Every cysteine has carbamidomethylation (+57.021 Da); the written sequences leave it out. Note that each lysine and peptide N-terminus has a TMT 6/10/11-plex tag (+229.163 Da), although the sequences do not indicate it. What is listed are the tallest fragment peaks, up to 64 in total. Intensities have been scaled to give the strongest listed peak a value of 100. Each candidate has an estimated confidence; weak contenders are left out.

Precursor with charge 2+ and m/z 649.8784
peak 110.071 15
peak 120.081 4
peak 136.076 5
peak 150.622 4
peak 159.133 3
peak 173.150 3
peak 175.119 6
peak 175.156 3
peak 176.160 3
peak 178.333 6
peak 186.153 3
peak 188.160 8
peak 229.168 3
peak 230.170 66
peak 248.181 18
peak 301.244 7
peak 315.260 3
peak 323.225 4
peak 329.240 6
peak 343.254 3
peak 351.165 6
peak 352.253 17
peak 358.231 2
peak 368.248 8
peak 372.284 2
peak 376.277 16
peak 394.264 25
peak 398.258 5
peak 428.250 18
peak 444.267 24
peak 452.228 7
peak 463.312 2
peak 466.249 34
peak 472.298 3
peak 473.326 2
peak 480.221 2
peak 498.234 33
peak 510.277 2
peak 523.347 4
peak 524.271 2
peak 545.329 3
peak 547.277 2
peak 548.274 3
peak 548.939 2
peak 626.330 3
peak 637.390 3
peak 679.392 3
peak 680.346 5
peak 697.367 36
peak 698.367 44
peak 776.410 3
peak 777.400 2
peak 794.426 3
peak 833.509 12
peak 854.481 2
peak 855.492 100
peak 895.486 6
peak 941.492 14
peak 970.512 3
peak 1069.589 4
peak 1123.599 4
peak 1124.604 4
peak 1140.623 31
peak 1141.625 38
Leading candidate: VDPVNFK, carrying a sodium ion in place of a proton (+21.982 Da) at an undetermined site - 40%; alternatively something else - 60%
Precursor neutral mass: 1297.742 Da
Peak labels: y1 +K at 376.277 | y2 +F at 523.347 | y3 +N at 637.390 | y5 +PV at 833.509 | y6 +D[Cation:Na] at 970.512 | b1 +V at 329.240 | b2 +D[Cation:Na] at 466.249 | b5 +PVN at 776.410 | a1 at 301.244 | imm F at 120.081 | whole tag at 230.170

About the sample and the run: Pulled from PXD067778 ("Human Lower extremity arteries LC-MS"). Biological source: Homo sapiens. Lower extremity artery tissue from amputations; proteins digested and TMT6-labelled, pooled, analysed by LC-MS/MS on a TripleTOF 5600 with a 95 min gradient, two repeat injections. Proteins were subjected to digestion with trypsin. The mass spectrometer used was TripleTOF 5600, with HCD as the fragmentation method.